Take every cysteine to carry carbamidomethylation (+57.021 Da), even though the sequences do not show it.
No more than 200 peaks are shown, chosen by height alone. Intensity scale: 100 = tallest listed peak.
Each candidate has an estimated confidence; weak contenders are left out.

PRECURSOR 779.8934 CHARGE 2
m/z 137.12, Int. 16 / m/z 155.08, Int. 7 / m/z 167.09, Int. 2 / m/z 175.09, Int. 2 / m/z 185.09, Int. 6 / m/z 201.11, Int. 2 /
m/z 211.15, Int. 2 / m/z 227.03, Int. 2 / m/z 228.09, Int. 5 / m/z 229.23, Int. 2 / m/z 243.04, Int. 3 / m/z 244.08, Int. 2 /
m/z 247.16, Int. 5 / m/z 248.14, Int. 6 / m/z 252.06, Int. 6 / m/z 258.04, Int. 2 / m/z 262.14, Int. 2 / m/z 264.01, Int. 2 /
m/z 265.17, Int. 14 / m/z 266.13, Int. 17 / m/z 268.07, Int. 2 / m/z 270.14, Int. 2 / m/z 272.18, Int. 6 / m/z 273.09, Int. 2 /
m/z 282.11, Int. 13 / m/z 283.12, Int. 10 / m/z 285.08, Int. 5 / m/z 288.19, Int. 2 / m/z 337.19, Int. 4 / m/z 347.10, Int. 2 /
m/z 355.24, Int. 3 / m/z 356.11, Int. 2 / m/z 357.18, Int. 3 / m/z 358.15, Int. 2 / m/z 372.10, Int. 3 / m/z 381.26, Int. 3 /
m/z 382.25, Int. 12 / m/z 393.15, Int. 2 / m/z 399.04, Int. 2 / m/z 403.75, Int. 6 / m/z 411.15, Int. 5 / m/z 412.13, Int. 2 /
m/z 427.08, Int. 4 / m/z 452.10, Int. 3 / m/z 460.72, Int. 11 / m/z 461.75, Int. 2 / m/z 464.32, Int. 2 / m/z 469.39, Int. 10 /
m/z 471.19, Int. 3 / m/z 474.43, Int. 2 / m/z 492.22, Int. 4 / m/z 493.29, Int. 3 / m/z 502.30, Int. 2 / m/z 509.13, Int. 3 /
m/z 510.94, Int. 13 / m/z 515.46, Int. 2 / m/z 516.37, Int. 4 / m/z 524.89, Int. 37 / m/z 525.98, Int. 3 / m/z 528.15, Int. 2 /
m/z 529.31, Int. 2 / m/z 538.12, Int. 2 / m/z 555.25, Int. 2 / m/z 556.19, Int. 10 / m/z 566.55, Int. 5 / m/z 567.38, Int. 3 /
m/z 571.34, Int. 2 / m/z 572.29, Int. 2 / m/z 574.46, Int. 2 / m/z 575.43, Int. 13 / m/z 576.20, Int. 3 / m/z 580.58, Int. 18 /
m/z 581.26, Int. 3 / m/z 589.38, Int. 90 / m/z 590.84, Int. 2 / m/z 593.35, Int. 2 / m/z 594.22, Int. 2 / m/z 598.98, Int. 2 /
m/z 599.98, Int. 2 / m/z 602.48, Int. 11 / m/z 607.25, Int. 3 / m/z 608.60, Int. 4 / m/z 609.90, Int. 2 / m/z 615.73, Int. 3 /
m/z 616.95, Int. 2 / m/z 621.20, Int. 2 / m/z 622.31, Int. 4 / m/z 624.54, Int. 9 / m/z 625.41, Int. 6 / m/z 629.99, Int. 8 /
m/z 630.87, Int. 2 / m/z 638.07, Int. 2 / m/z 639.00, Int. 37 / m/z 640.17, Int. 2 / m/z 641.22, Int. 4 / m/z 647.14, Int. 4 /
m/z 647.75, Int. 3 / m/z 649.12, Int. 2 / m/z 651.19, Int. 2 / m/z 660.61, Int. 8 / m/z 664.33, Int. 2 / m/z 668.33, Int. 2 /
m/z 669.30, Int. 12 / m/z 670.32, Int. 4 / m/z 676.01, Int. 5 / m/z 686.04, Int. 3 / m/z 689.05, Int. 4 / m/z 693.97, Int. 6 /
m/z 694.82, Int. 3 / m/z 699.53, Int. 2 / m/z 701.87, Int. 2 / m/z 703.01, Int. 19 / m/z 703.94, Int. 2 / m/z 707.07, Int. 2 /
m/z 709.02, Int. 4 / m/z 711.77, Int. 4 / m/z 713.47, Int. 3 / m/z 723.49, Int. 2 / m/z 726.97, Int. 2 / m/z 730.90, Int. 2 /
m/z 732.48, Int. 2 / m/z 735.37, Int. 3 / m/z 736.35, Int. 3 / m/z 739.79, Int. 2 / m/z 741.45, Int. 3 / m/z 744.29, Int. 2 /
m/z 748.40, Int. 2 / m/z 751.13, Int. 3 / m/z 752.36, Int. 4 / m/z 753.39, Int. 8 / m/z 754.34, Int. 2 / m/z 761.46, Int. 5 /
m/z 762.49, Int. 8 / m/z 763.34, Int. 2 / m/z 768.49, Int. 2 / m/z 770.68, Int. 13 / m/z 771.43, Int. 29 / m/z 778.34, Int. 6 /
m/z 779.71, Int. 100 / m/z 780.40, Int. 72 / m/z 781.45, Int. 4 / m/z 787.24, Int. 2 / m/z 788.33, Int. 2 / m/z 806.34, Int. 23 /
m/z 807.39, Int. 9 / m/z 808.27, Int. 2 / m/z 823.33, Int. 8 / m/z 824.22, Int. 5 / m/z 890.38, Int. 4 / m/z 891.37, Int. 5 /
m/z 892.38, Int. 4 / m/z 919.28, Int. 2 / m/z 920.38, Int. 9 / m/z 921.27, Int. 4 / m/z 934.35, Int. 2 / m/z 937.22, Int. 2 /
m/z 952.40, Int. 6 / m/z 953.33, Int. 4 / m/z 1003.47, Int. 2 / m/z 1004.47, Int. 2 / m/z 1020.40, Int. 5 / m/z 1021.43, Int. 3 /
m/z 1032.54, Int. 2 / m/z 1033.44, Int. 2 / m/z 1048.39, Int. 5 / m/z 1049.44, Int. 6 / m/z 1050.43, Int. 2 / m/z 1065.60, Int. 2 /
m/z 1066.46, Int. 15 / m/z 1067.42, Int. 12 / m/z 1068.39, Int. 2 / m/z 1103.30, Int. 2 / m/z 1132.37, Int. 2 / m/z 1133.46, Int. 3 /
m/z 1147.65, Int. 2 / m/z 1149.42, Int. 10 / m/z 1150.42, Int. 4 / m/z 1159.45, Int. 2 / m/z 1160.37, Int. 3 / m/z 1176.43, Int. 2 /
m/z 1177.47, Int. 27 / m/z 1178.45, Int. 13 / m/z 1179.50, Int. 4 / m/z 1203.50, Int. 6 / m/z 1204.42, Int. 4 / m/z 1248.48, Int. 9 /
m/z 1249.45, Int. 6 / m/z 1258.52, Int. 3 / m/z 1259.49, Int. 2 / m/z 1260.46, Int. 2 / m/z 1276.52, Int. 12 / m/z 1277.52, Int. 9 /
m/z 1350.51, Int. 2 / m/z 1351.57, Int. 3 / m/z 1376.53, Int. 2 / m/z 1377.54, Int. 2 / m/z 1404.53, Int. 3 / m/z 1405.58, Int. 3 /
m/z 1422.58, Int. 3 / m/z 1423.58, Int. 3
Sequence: R[+10.0083]MEELHNQEVQK[+8.0142]
P(correct): 99%
Not ruled out: nothing close
Modified residues: a heavy SILAC label on R1 and a heavy SILAC label on K12 | Elemental formula: C51[13C]12H105N15[15N]6O22S | Monoisotopic mass: 1557.7688 Da | Explained intensity: 37% | Backbone bonds with an ion: 9 of 11 | Measured neutral mass: 1557.772 Da
Fragment ions:
137.12  y1-H2O
155.08  y1
265.17  y2-H2O
266.13  y2-NH3
270.14  a2
283.12  y2
382.25  y3
427.08  b3
460.72  b7++
524.89  b8++
528.15  a4
538.12  b4-H2O
556.19  b4
589.38  b9++
639.00  b10++
669.30  b5
670.32  b5 isotope
703.01  b11++
735.37  y6-H2O
736.35  y6-NH3
753.39  y6
754.34  y6 isotope
770.68  prec-H2O++
806.34  b6
807.39  b6 isotope
890.38  y7
920.38  b7
921.27  b7 isotope
1048.39  b8
1159.45  b9-H2O
1177.47  b9
1178.45  b9 isotope
1258.52  b10-H2O
1276.52  b10
1277.52  b10 isotope
1404.53  b11
1405.58  b11 isotope

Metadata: Taxonomy: Homo sapiens. Spectra were acquired on Orbitrap Fusion. Fragments were measured at unit resolution, so match them within 0.5 m/z.